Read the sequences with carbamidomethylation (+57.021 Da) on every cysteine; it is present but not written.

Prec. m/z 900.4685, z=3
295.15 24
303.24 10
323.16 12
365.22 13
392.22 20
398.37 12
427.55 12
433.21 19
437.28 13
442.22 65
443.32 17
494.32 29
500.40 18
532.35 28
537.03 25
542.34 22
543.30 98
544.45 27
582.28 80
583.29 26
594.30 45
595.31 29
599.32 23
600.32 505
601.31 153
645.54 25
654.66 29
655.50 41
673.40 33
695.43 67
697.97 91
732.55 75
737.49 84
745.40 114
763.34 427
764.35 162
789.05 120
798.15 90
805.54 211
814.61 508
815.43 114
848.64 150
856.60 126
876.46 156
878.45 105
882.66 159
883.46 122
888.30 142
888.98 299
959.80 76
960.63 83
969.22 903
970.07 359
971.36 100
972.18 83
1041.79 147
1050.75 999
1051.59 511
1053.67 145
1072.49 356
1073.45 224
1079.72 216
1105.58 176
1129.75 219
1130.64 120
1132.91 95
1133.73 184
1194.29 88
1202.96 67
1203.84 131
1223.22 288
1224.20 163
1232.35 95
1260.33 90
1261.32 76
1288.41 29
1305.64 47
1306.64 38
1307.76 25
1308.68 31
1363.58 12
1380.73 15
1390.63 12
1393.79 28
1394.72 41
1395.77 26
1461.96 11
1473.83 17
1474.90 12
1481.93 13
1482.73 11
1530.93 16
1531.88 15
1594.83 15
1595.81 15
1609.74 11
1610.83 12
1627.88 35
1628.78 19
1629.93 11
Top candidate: HVPVVYVDYPGPASLTQIYGTFNR[Label:13C(6)]
Estimated confidence: very high
Precursor mass error: -0.5 ppm; Explained intensity: 61%; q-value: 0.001; Protein's organism: Homo sapiens; Measured neutral mass: 2698.384 Da
Fragment matches: 1050.75 = b19^2+, 969.22 = b18^2+, 814.61 = y15^2+, 600.32 = y5, 763.34 = y6, 1072.49 = b9, 1223.22 = y22-H2O^2+, 1073.45 = b9 isotope, 1129.75 = b21^2+, 805.54 = y15-H2O^2+, 1105.58 = y9, 764.35 = y6 isotope, 876.46 = y7, 601.31 = y5 isotope, 848.64 = b16^2+, 789.05 = b15-H2O^2+, 745.40 = y6-H2O, 543.30 = y4, 1232.35 = y22^2+, 697.97 = b13^2+, 798.15 = b15^2+, 1260.33 = b23^2+, 1194.29 = b22-H2O^2+, 737.49 = y13^2+, 582.28 = y5-H2O, 732.55 = b14-H2O^2+, 695.43 = b6, 442.22 = y3, 1394.72 = b13, 1627.88 = y15, 532.35 = b5, 544.45 = y4 isotope, 1395.77 = b13 isotope, 295.15 = y2, 433.21 = b4, 1628.78 = y15 isotope, 1473.83 = y13, 443.32 = y3 isotope, 1594.83 = b15, 1595.81 = b15 isotope, 1474.90 = y13 isotope

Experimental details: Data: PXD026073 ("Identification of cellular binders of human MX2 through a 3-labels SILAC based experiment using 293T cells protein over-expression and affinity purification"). Sample species: Homo sapiens. Recorded for this sample: strain: 293T; material: cell lysate; extract: streptavidin affinity purification. Proteins were cut into peptides with trypsin. Spectrometer: LTQ Orbitrap Velos. Fragment tolerance: 0.5 m/z.